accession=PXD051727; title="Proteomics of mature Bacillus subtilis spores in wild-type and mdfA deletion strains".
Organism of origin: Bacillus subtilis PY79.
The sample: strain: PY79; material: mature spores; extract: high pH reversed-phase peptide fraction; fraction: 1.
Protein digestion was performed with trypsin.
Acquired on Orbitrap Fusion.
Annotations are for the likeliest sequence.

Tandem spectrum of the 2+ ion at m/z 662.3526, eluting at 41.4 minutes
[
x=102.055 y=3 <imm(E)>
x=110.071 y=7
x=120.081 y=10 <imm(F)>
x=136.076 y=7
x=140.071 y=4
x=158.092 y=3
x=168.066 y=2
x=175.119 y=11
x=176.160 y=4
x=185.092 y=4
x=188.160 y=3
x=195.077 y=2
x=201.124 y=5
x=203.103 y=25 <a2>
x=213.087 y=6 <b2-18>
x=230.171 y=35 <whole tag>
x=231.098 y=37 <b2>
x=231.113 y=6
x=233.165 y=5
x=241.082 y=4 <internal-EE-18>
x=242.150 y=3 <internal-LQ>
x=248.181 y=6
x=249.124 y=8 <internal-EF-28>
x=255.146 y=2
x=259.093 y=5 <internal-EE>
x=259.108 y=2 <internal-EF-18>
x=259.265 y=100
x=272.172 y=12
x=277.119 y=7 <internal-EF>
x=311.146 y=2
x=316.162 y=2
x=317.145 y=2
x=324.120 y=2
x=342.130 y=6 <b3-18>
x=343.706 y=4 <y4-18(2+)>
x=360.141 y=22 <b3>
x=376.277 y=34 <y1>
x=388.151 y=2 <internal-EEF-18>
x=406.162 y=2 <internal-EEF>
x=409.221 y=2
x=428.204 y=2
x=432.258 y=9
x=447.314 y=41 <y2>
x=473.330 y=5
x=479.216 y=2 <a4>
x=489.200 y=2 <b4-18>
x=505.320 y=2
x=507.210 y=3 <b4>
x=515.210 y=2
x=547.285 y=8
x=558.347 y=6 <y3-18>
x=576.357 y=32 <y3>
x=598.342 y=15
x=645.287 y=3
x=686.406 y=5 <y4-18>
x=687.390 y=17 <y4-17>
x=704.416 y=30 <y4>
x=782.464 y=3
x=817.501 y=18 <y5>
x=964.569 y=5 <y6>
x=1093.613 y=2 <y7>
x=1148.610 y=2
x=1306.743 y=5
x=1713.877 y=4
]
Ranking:
* TEEFLQEAK[TMT6plex] - 99%
Theoretical neutral mass: 1322.6921 Da
Mass error: -1.1 ppm
Share of listed intensity explained: 60%
Bonds covered: 7 of 8
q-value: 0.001